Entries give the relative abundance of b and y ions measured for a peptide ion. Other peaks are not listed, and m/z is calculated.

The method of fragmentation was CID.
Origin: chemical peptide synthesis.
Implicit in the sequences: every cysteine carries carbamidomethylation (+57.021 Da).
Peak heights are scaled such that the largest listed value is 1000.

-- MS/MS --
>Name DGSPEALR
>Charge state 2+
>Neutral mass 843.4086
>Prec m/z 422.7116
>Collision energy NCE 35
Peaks
173.056 : 58 b2
175.119 : 63 y1
260.088 : 497 b3
288.203 : 20 y2
293.171 : 684 y5^2
336.687 : 108 y6^2
357.140 : 12 b4
359.240 : 118 y3
486.183 : 31 b5
488.283 : 15 y4
557.220 : 25 b6
585.336 : 1000 y5
670.304 : 39 b7
672.367 : 33 y6
729.389 : 6 y7

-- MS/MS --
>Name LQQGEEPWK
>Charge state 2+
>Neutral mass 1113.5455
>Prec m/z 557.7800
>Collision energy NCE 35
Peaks
242.150 : 349 b2
280.147 : 1 y4^2
333.192 : 13 y2
370.208 : 90 b3
427.230 : 14 b4
430.245 : 137 y3
437.209 : 27 y7^2
501.238 : 92 y8^2
685.315 : 54 b6
688.330 : 27 y5
745.352 : 325 y6
782.368 : 6 b7
873.410 : 1000 y7
968.447 : 49 b8
1001.469 : 5 y8

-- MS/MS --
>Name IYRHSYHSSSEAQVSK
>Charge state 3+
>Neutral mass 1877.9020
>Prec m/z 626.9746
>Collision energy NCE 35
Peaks
217.132 : 7 b3^2
231.140 : 5 y4^2
234.145 : 129 y2
277.155 : 33 b2
285.661 : 3 b4^2
329.177 : 19 b5^2
331.179 : 15 y6^2
333.213 : 86 y3
410.709 : 53 b6^2
418.211 : 5 y8^2
433.256 : 77 b3
461.272 : 64 y4
461.727 : 64 y9^2
479.238 : 920 b7^2
522.754 : 476 b8^2
530.257 : 657 y10^2
532.309 : 198 y5
566.270 : 187 b9^2
570.315 : 101 b4
609.786 : 623 b10^2
611.789 : 105 y11^2
655.305 : 76 y12^2
657.347 : 107 b5
661.352 : 116 y6
674.307 : 320 b11^2
709.826 : 288 b12^2
723.834 : 111 y13^2
748.384 : 277 y7
773.855 : 1000 b13^2
801.885 : 314 y14^2
820.410 : 673 b6
823.390 : 602 b14^2
835.416 : 531 y8
866.906 : 393 b15^2
883.416 : 100 y15^2
922.448 : 994 y9
957.469 : 66 b7
1044.501 : 20 b8
1059.506 : 43 y10
1131.533 : 7 b9
1222.570 : 16 y11
1347.608 : 4 b11
1546.703 : 3 b13

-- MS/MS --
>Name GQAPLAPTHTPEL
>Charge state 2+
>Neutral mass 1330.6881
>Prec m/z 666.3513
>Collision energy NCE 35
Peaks
257.124 : 93 b3
261.145 : 1 y2
349.179 : 3 y6^2
354.177 : 8 b4
358.197 : 67 y3
433.224 : 2 y8^2
437.233 : 16 b9^2
459.245 : 17 y4
467.261 : 70 b5
489.766 : 6 y9^2
536.283 : 23 b11^2
538.293 : 1000 y10^2
538.298 : 1000 b6
573.811 : 292 y11^2
596.304 : 23 y5
600.804 : 303 b12^2
635.351 : 12 b7
637.841 : 7 y12^2
697.352 : 7 y6
736.399 : 16 b8
794.404 : 589 y7
865.441 : 173 y8
873.458 : 17 b9
974.505 : 112 b10
978.525 : 25 y9
1075.578 : 516 y10
1146.615 : 83 y11
1200.601 : 2 b12